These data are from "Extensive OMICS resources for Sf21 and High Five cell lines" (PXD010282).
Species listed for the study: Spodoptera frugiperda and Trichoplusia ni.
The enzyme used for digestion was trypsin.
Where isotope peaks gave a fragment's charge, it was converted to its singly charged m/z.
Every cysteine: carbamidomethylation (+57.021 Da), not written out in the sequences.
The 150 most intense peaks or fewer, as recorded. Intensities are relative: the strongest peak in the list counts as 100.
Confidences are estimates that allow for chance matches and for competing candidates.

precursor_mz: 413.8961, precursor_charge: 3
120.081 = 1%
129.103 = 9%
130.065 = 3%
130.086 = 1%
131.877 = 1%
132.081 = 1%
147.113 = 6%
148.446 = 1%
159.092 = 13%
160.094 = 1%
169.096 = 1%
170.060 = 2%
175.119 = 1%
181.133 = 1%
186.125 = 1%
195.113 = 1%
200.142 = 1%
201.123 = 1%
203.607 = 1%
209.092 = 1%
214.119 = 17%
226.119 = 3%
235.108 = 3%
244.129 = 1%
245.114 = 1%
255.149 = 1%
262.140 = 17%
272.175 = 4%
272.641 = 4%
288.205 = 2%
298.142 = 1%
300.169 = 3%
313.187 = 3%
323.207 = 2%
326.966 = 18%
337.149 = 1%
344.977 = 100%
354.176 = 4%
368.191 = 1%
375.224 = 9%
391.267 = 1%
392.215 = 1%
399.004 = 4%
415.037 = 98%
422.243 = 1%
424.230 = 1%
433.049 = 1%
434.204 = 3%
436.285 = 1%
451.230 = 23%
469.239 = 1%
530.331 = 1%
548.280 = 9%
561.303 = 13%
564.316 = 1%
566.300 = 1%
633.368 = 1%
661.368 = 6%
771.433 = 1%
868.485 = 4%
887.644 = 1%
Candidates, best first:
1. ENKPPLWLDK (confidence 99%)
Mods: none
Elemental formula: C58H90N14O16
Monoisotopic mass: 1238.6659 Da
Mass error: +0.4 ppm
Share of listed intensity explained: 31%
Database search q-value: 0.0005
Protein match: asparagine--tRNA ligase (LOC113502976, A0A7E5WIF4)
Precursor neutral mass: 1238.666 Da
Assignments: y1-H2O at 129.103, y1-NH3 at 130.086, y1 at 147.113, immonium W at 159.092, immonium W 13C at 160.094, b4-H2O^2+ at 226.119, y2-H2O at 244.129, y2-NH3 at 245.114, y2 at 262.140, y4-NH3^2+ at 272.641, internal KPP at 323.207, b3-H2O at 354.176, y3 at 375.224, b7-H2O^2+ at 424.230, b4-H2O at 451.230, b4 at 469.239, b5-H2O at 548.280, y4 at 561.303, b5 at 566.300, b6-H2O at 661.368, y6 at 771.433, y7 at 868.485